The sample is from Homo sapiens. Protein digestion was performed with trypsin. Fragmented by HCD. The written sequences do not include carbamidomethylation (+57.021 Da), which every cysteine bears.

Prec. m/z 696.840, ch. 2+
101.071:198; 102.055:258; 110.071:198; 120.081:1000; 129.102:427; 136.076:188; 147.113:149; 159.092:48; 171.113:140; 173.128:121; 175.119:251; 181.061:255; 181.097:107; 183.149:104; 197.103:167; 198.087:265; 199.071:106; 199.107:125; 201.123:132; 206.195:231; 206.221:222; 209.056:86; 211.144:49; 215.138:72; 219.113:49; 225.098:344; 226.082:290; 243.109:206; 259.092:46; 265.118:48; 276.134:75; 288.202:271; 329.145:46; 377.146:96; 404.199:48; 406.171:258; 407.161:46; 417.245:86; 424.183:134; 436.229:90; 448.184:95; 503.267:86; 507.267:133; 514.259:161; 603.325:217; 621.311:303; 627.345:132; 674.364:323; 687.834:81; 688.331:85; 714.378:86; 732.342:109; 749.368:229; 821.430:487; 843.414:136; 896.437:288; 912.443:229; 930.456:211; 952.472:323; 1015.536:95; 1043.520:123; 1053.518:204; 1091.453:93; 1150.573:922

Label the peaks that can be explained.
a1 at 101.071 | imm(E) at 102.055 | imm(F) at 120.081 | imm(W) at 159.092 | PT-28 internal at 171.113 | y1 at 175.119 | PT-18 internal at 181.097 | PT internal at 199.107 | FA internal at 219.113 | b2-18 at 225.098 | b2-17 at 226.082 | b2 at 243.109 | y2 at 288.202 | y3 at 417.245 | b4-17 at 424.183 | y4 at 603.325 | y5 at 674.364 | p-18(2+) at 687.834 | p-17(2+) at 688.331 | y6 at 821.430 | y7 at 952.472 | y8 at 1053.518 | y9 at 1150.573

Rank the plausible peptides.
QNPTMFAWEIR 99%

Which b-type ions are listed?
b2.

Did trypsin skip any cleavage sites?
Missed cleavages: none.

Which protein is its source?
Paired box protein Pax-2 (PAX2, Q02962), residues 105 to 115 (shared; other genes: 2).